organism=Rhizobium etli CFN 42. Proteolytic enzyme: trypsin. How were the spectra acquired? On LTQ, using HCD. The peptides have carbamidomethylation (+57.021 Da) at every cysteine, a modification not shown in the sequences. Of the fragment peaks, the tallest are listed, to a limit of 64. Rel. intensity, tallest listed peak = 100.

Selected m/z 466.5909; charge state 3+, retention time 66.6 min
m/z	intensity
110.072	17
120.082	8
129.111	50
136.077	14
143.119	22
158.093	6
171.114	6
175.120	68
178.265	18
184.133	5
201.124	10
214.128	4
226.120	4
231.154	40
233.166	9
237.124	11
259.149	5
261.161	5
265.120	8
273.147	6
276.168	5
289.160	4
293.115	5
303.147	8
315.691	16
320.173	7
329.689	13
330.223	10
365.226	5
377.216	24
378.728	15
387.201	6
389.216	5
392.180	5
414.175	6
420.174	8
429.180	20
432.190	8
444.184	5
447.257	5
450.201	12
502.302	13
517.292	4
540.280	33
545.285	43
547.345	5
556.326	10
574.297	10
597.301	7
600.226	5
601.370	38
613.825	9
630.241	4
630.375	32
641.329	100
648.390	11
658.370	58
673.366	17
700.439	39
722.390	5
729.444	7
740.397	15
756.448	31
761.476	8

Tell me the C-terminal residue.
The residue is arginine (R).

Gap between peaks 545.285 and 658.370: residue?
The separation is 113.085, consistent with leucine or isoleucine (L/I) at residue mass 113.084.

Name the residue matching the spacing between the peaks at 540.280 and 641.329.
Spacing 101.049 -> threonine (T), residue mass 101.048.

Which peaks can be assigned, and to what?
136.077 immonium Y | 158.093 y1-NH3 | 175.120 y1 | 273.147 b4^2+ | 276.168 y2 | 303.147 b2-NH3 | 320.173 b2 | 329.689 b5^2+ | 377.216 y3 | 517.292 a4 | 540.280 y4 | 545.285 b4 | 630.375 a5 | 641.329 y5 | 658.370 b5 | 722.390 y6-H2O | 740.397 y6

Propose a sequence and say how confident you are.
YRPQLVTYTTR
Certainty: 99%

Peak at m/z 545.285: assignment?
Peak at m/z 545.285, assigned b4: the first 4 residues (YRPQ), charge 1+.

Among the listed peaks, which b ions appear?
b2, b4 and b5.

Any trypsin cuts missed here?
Zero.

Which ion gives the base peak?
The ion at m/z 641.329 is y5, corresponding to the last 5 residues (TYTTR), charge 1+.